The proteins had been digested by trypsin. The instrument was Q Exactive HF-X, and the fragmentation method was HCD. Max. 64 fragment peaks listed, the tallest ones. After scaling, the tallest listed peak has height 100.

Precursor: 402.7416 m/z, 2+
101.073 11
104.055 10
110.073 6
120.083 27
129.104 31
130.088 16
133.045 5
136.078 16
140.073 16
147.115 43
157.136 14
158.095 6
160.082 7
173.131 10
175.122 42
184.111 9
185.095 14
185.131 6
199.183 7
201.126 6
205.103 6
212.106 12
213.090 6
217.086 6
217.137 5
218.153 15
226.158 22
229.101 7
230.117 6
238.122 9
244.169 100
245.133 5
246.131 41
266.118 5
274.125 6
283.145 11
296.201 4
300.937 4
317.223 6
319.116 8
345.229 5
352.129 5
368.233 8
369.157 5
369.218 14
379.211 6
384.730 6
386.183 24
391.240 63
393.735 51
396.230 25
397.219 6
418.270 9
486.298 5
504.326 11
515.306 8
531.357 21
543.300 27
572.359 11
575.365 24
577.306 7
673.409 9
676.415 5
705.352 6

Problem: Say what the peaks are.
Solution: 147.115 = y(1) +K | 244.169 = y(2) +P | 391.240 = y(3) +F | 504.326 = y(4) +I | 575.365 = y(5) +A | 676.415 = y(6) +T | 230.117 = b(2) +QT | 129.104 = y(1)-H2O | 130.088 = y(1)-NH3 | 226.158 = y(2)-H2O | 212.106 = b(2)-H2O | 213.090 = b(2)-NH3 | 283.145 = b(3)-H2O | 396.230 = b(4)-H2O | 543.300 = b(5)-H2O | 101.073 = a(1) | 393.735 = precursor-H2O²⁺ | 157.136 = AI-CO internal | 185.131 = AI internal | 217.137 = FP-CO internal | 245.133 = FP internal | 120.083 = immonium F

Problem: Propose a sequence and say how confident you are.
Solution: QTAIFPK, near certain

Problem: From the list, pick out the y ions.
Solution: y1, y2, y3, y4, y5 and y6.

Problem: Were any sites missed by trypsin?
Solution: No site was missed.